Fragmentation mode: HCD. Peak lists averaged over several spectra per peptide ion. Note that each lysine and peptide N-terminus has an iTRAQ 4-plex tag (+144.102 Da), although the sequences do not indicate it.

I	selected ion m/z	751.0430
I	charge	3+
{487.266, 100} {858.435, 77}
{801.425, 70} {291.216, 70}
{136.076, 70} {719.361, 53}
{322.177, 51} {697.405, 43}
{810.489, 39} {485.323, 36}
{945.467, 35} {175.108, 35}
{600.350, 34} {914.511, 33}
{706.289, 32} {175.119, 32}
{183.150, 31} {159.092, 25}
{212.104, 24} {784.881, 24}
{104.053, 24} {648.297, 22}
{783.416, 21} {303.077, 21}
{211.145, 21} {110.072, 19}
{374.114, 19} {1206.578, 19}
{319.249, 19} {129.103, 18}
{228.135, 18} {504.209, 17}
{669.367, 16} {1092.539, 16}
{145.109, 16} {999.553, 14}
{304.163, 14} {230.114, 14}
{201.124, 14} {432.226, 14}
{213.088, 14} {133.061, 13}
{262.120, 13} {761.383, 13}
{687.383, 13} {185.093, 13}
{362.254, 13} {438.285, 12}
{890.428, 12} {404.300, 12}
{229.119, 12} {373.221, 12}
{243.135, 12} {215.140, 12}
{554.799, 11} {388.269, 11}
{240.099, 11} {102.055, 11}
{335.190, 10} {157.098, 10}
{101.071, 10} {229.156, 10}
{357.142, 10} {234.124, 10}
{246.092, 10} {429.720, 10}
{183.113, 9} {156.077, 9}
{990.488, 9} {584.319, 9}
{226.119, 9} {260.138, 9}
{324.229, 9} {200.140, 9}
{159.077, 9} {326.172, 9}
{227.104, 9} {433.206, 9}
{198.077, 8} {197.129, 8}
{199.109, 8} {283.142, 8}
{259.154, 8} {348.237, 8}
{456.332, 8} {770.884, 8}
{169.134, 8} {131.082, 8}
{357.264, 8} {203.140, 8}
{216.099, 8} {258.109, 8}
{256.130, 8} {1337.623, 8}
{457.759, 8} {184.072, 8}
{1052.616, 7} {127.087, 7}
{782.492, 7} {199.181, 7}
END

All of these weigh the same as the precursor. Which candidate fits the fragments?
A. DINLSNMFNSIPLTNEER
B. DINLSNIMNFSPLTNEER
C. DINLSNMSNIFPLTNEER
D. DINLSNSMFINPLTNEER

DINLSNIMNFSPLTNEER, candidate B.

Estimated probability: 99%
Marked peaks: imm. E = 102.055 | imm. M = 104.053 | whole tag = 145.109 | y(1) = 175.119 | b(1) = 260.138 | y(2) = 304.163 | b(2) = 373.221 | y(7) 2+ = 429.720 | y(3) = 433.206 | b(3) = 487.266 | b(4) = 600.350 | y(5) = 648.297 | b(5)-H2O = 669.367 | b(5) = 687.383 | y(6) = 761.383 | b(6)-H2O = 783.416 | b(6) = 801.425 | y(7) = 858.435 | b(7) = 914.511 | y(8) = 945.467 | y(9) = 1092.539 | y(10) = 1206.578 | y(11) = 1337.623